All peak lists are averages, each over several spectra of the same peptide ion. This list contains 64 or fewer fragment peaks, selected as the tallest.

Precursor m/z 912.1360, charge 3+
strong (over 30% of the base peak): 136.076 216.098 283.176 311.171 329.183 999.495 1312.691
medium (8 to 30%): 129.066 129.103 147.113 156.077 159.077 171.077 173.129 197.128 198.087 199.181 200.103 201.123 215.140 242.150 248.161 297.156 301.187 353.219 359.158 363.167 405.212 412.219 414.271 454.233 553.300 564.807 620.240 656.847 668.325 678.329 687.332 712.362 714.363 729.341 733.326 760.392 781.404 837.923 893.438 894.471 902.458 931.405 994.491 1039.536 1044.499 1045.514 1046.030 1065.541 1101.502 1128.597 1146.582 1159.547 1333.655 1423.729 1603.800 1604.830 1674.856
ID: GASIITTSSIQ[Deamidated]AYQPSPHLLDYAATK
Probability correct: 95%
Modified residues: deamidation on Q11 | Molecular formula: C122H192N30O41 | Theoretical neutral mass: 2733.3861 Da | Bonds covered: 14 of 25 | Protein: Uncharacterized oxidoreductase YghA (yghA, P0AG84) | Location: 178-203 | Taxon: Escherichia coli | Order taken from the database: G1-A2, I5-T7, S8-I10, Y13-Q14, P15-S16, P17-L19, Y22-A24
Interpreted peaks: {"147.113": "y1", "248.161": "y2", "553.300": "y5", "668.325": "y6", "781.404": "y7", "1128.597": "y10", "564.807": "y10++", "1312.691": "y12", "656.847": "y12++", "1603.800": "y14", "1674.856": "y15", "837.923": "y15++", "902.458": "y16++", "1046.030": "y19++", "129.066": "b2", "216.098": "b3", "329.183": "b4", "129.103": "y1-H2O", "301.187": "y3-H2O", "1423.729": "y13-NH3", "712.362": "y13-NH3++", "893.438": "y16-H2O++", "198.087": "b3-H2O", "311.171": "b4-H2O", "159.077": "int. AS", "173.129": "int. SI-CO", "197.128": "int. IT-H2O", "201.123": "int. SI", "215.140": "int. IT", "363.167": "int. AYQ", "136.076": "Imm-Y", "1604.830": "y14 iso1"}

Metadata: Sampled organism(s): Escherichia coli. Ions fragmented via HCD.